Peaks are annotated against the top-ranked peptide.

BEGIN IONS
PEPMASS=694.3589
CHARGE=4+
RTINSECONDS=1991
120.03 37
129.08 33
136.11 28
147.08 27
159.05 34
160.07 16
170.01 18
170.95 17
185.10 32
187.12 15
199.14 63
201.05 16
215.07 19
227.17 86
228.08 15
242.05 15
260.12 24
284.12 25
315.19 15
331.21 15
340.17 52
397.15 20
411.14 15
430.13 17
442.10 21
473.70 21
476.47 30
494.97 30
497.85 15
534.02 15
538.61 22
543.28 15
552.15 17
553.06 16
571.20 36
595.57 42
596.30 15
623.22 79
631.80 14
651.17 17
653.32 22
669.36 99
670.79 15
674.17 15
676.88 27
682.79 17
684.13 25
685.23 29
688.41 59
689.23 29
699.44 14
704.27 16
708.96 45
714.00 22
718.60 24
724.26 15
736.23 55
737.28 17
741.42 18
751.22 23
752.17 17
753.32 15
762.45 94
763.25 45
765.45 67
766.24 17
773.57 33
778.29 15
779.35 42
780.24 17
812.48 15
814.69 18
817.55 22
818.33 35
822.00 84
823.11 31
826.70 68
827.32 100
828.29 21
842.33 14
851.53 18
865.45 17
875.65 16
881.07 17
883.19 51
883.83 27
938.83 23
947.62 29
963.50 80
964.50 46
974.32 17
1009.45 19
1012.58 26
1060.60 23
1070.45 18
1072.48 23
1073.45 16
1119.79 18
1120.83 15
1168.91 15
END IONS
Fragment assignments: 120.03 is immonium F; 199.14 is a2; 227.17 is b2; 331.21 is y2; 340.17 is b3; 494.97 is y8²⁺; 762.45 is y13²⁺; 826.70 is y14²⁺; 883.19 is y15²⁺; 1009.45 is b9 or b18²⁺; 1168.91 is y20²⁺
Leading candidate: ILLVPTDQEIESVFSDETAENLRR
Certainty: 99%
Modified residues: none
Elemental formula: C120H196N32O43
Precursor error: -2.5 ppm
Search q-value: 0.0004
Source protein: Integrator complex subunit 3 (IntS3, Q7PLS8)
Protein positions: 530-553
Species: Drosophila melanogaster
Order not fixed by the main ion series: P5-E9, S12-D16, E17-L22

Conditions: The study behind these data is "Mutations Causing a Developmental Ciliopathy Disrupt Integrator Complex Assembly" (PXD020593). The study's record names Drosophila melanogaster and Homo sapiens. Conditions of this sample: strain: S2. The proteins had been digested by trypsin. The instrument in this experiment was Orbitrap Fusion. Fragments were measured at unit resolution, so match them within 0.5 m/z.